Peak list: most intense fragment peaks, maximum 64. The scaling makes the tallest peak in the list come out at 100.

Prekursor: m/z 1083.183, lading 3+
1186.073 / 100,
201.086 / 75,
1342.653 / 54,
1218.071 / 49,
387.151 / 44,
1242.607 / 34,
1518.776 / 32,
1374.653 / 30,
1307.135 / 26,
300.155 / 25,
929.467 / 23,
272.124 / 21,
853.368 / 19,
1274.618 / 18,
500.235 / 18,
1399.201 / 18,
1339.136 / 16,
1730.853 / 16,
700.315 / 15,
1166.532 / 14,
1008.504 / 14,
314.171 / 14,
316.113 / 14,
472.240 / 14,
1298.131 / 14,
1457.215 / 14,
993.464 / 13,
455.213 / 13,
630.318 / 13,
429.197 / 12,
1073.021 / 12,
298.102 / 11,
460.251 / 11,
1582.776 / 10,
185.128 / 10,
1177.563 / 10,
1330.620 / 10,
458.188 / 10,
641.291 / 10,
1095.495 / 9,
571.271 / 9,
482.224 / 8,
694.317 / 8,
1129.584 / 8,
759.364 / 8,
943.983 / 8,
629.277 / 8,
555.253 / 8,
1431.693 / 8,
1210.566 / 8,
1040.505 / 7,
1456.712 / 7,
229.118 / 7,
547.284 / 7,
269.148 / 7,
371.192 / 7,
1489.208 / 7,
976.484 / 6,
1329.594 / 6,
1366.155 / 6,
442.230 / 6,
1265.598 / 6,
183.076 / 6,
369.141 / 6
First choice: AEADIAELPEEERPDFLESLGLEM(+15.99)SGLDR, probability 90%
PTMs: oxidation on M24; Chemical formula: C138H219N35O53S; Calculated mass: 3246.5238 Da; Explained intensity: 78%; Cleavages seen: 13 of 28; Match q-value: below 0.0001; Protein's organism: Chlorobaculum tepidum
What each peak is:
1186.073 / 100 = y21-CH4SO²⁺,
201.086 / 75 = b2,
1342.653 / 54 = y24-CH4SO²⁺,
1218.071 / 49 = y21²⁺,
387.151 / 44 = b4,
1242.607 / 34 = y22-CH4SO²⁺,
1518.776 / 32 = y14-CH4SO,
1374.653 / 30 = y24²⁺,
1307.135 / 26 = y23-CH4SO²⁺,
300.155 / 25 = internal ADI,
929.467 / 23 = y9-CH4SO,
272.124 / 21 = b3,
853.368 / 19 = unknown,
1274.618 / 18 = y22²⁺,
500.235 / 18 = b5,
1399.201 / 18 = unknown,
1339.136 / 16 = y23²⁺,
1730.853 / 16 = y16-CH4SO,
700.315 / 15 = b7,
1166.532 / 14 = unknown,
1008.504 / 14 = y18-CH4SO²⁺,
314.171 / 14 = internal IAE,
316.113 / 14 = internal EAD,
472.240 / 14 = a5,
1298.131 / 14 = unknown,
1457.215 / 14 = unknown,
993.464 / 13 = y9,
455.213 / 13 = unknown,
630.318 / 13 = y6-CH4SO,
429.197 / 12 = internal EADI,
1073.021 / 12 = unknown,
298.102 / 11 = internal EAD-H2O,
460.251 / 11 = y4,
1582.776 / 10 = y14,
185.128 / 10 = unknown,
1177.563 / 10 = unknown,
1330.620 / 10 = y23-NH3²⁺,
458.188 / 10 = unknown,
641.291 / 10 = internal PEEER,
1095.495 / 9 = unknown,
571.271 / 9 = b6,
482.224 / 8 = b5-H2O,
694.317 / 8 = y6,
1129.584 / 8 = y11-CH4SO,
759.364 / 8 = y7-CH4SO,
943.983 / 8 = unknown,
629.277 / 8 = unknown,
555.253 / 8 = unknown,
1431.693 / 8 = unknown,
1210.566 / 8 = unknown,
1040.505 / 7 = y18²⁺,
1456.712 / 7 = unknown,
229.118 / 7 = unknown,
547.284 / 7 = y5,
269.148 / 7 = unknown,
371.192 / 7 = internal ADIA,
1489.208 / 7 = unknown,
976.484 / 6 = unknown,
1329.594 / 6 = unknown,
1366.155 / 6 = unknown,
442.230 / 6 = unknown,
1265.598 / 6 = y22-H2O²⁺,
183.076 / 6 = b2-H2O,
369.141 / 6 = b4-H2O

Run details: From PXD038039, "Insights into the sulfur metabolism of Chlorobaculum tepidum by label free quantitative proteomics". The sample under study is from Chlorobaculum tepidum TLS. Sample details: material: whole cell lysate; time: 20 hours post incubation. The protease here was trypsin. Fragmentation: HCD.